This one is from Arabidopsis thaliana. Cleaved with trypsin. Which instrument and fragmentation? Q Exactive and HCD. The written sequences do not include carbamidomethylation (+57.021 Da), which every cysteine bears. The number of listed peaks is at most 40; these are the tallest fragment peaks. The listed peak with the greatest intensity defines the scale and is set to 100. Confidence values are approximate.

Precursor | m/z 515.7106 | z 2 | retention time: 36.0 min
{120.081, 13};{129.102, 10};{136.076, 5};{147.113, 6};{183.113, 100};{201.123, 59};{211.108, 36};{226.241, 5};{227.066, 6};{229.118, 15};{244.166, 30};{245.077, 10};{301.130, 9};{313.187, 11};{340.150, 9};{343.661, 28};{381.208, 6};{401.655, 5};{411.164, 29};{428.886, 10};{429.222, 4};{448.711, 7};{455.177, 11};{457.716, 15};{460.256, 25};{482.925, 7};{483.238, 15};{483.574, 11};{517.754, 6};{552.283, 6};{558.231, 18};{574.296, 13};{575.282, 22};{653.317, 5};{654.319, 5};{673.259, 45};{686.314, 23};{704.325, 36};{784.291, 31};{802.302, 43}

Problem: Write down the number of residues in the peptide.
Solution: Peptide length = 8 residues.

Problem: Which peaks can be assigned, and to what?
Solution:
Imm-F 120.081
y1-H2O 129.102
y1 147.113
a2 201.123
b2-H2O 211.108
internal ED-H2O 227.066
b2 229.118
y2 244.166
internal ED 245.077
y3-H3PO4 313.187
b3-H2O 340.150
y6 2+ 401.655
y3 411.164
b4-H2O 455.177
y4-H3PO4 460.256
y4 558.231
y5-H3PO4 575.282
y5 673.259
y6-H3PO4 704.325
y6-H2O 784.291
y6 802.302

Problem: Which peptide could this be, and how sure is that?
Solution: EVEDFS(ph)PK
Estimated confidence: 99%
Also possible: none close

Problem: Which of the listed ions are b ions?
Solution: b2.